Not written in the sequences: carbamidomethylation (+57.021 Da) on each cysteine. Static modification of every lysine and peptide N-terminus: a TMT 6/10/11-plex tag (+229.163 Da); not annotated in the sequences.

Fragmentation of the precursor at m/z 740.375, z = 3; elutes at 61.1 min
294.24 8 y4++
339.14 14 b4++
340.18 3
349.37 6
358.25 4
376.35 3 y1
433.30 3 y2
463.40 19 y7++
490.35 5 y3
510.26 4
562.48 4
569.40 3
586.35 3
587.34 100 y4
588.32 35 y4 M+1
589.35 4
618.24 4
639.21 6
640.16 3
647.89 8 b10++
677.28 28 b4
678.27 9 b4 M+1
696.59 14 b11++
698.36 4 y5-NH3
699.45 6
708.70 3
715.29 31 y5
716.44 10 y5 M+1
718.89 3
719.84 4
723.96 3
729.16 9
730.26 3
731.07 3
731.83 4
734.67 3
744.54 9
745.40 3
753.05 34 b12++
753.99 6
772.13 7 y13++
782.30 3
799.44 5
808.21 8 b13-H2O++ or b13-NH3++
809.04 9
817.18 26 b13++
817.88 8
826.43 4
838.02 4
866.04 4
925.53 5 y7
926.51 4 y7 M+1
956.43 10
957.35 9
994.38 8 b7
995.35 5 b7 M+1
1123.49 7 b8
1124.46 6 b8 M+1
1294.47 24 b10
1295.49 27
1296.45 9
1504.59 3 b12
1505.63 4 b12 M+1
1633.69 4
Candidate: ESCAPGYEGNPIQPGGK
Certainty: 99%
Molecular formula: C90[13C]8H153N23[15N]2O31S | Explained intensity: 68% | Bond coverage: 10 of 16 | Protein match: Basement membrane-specific heparan sulfate proteoglycan core protein (HSPG2, P98160) | Protein positions: 852-868 | Organism: Homo sapiens | Termini: one end was not made by the enzyme | Order taken from the database: E1-A4, P5-Y7, G9-N10

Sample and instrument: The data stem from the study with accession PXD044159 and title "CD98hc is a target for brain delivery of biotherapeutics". Origin (species): Homo sapiens. Peptides were produced with trypsin as the protease. Acquired on Orbitrap Fusion with CID. Fragment masses are of low resolution, good to about 0.5 m/z.